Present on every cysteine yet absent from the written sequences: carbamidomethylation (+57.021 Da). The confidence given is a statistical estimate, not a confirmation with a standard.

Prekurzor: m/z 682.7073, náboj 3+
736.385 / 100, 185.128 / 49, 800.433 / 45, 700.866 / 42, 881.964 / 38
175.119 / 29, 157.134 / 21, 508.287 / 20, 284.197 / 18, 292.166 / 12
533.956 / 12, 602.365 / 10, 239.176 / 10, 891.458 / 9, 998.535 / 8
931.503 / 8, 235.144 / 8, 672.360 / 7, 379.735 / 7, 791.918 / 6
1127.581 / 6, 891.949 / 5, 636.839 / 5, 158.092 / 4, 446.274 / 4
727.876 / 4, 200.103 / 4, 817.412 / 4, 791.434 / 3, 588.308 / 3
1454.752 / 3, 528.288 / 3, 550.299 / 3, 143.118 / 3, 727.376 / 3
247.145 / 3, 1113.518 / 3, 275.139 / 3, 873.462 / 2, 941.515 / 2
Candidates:
1. LAVYKAGAQEGAERGVSAIR | 0.99
PTMs: none
Explained intensity: 87%
Bonds covered: 12 of 19
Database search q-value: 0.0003
Peaks accounted for: 157.134 [a2+] | 158.092 [y1-NH3+] | 175.119 [y1+] | 185.128 [b2+] | 200.103 [int AQ] | 284.197 [b3+] | 292.166 [int YK] | 379.735 [y7++] | 446.274 [y4+] | 508.287 [y10++] | 588.308 [y17+++] | 602.365 [y6+] | 636.839 [y12++] | 672.360 [y13++] | 700.866 [y14++] | 727.376 [y15-H2O++] | 727.876 [y15-NH3++] | 736.385 [y15++] | 791.434 [y16-H2O++] | 791.918 [b16-H2O++] | 800.433 [y16++] | 881.964 [y17++] | 931.503 [y18++] | 941.515 [y9-NH3+] | 998.535 [y10-NH3+] | 1127.581 [y11-NH3+]

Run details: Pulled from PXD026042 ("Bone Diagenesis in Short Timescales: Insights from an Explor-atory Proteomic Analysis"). Sample species: Rattus rattus. Bone decalcified in 10% formic acid; the insoluble pellet was extracted with guanidine hydrochloride, buffer-exchanged, reduced, alkylated, trypsin-digested and C18-desalted; nanoLC-MS/MS on a Q Exactive Plus with a top-10 DDA method. Experimental condition: material: limb bone; extract: acid-insoluble guanidine hydrochloride extract. Enzymatic digestion was performed using trypsin.